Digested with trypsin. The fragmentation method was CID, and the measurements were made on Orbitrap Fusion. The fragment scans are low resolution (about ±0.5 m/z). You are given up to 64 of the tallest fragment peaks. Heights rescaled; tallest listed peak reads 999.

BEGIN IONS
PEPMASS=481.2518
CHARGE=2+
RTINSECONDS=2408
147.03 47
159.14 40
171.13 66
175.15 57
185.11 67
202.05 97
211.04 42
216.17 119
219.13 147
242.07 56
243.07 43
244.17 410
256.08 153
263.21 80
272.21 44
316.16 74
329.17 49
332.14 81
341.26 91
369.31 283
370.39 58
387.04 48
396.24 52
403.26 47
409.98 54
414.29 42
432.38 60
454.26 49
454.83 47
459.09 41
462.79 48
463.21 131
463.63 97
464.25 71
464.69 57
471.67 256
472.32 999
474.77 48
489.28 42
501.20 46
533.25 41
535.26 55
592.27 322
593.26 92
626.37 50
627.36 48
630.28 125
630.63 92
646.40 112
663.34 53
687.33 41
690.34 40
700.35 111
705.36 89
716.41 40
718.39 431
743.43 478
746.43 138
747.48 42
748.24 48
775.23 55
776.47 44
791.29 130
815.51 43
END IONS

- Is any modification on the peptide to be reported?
  Modified: yes (oxidation on M2).

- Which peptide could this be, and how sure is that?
  AM[+15.9949]LESGIPK
Estimated probability: 98%

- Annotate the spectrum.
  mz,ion
147.03,y1 +K
244.17,y2 +P
414.29,y4 +GI
630.28,y6 +ES
743.43,y7 +L
219.13,b2 +AM[+15.9949]
332.14,b3 +L
718.39,b7
815.51,b8 +P
396.24,y4-H2O
202.05,b2-NH3
700.35,b7-H2O
690.34,a7
472.32,p-H2O^2

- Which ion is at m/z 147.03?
  The peak at m/z 147.03 is assigned to y1, which represents the last residue (K), charge 1+.

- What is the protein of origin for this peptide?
  Nucleoside-diphosphate kinase (AB1Y20_009877, A0AB34K7T1), residues 154 to 162.

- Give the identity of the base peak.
  The identity of the m/z 472.32 peak is p-H2O^2: the whole peptide after loss of water.

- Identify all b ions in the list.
  b2, b3, b7 and b8.